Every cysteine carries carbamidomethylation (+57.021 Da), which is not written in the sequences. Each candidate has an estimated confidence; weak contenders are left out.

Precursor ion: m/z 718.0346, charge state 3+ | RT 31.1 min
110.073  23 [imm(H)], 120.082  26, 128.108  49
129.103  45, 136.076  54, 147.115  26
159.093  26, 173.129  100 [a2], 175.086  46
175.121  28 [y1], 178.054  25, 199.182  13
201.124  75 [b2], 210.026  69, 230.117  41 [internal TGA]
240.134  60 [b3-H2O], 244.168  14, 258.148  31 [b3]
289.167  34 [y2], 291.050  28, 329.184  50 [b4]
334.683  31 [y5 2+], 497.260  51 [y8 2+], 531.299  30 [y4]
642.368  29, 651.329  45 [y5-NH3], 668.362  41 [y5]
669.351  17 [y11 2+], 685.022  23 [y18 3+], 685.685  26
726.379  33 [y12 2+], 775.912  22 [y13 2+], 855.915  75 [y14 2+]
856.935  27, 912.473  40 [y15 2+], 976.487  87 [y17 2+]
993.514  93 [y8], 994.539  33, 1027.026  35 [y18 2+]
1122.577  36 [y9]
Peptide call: VTGAICVNSKEPEVHLENR
P(correct): 99%
Modifications: only the fixed ones
Formula: C90H150N28O31S
Mass error: +3.6 ppm
Explained intensity: 67%
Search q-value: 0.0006
Protein match: Angiopoietin-related protein 2 (Angptl2, Q9R045)
Protein positions: 65-83
Observed mass: 2151.082 Da

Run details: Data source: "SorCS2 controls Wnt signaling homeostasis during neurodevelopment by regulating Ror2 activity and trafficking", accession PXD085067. In terms of species, the sample is from Mus musculus. Recorded for this sample: extract: Ror2 immunoprecipitation; treatment: vehicle; method: nanoLC-MS/MS, Q Exactive, data-dependent HCD. The protease here was trypsin.